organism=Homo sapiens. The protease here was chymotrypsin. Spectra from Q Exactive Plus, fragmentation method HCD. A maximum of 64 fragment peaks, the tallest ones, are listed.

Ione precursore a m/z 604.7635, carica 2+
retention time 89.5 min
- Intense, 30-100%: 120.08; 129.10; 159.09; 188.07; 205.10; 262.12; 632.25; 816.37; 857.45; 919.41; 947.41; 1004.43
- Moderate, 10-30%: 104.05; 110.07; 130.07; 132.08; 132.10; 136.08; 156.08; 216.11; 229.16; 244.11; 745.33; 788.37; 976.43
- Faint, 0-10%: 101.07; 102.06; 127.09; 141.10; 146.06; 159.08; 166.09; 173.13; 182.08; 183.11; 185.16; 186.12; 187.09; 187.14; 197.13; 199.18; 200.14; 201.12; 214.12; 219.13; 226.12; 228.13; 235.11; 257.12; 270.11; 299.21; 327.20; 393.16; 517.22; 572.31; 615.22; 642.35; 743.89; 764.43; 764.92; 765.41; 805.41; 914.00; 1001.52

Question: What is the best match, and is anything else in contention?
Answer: {"DRNMDIAMGW": 0.99}

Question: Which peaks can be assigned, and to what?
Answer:
y2: 262.12
y1: 205.10
b7: 816.37
b5: 632.25
b8: 947.41
a8: 919.41
Imm-W: 159.09
b9: 1004.43
b6: 745.33
Imm-M: 104.05
a7: 788.37
y2-H2O: 244.11
a9: 976.43
y3: 393.16
y1-H2O: 187.09
b4: 517.22
b5-NH3: 615.22